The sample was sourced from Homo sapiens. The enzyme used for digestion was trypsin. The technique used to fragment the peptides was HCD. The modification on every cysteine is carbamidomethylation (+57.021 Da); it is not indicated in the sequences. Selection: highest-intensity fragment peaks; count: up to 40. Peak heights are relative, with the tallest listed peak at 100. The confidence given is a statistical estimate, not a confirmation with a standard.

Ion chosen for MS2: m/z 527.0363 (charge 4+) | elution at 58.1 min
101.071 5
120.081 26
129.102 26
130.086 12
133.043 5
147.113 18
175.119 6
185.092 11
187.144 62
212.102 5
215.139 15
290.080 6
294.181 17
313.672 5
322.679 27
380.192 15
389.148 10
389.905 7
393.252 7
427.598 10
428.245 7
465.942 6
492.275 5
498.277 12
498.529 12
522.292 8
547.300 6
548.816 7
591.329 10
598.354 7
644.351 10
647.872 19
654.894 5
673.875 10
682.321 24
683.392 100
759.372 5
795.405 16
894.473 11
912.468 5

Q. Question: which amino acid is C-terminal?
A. K (lysine).

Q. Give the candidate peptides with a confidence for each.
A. DPFRKDPNKLVLCEVFK
P(correct): 0.99

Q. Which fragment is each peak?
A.
120.081,imm F
129.102,y(1)-H2O
130.086,y(1)-NH3
133.043,imm C(cam)
147.113,y(1)
185.092,a(2)
294.181,y(2)
313.672,b(5)-H2O++
322.679,b(5)++
380.192,b(6)++
389.148,CEV internal
393.252,y(3)
498.277,y(16)++++
498.529,y(16)++++ 13C
522.292,y(4)
547.300,FRKD internal
644.351,b(5)
673.875,y(11)++
682.321,y(5)
759.372,b(6)
795.405,y(6)
894.473,y(7)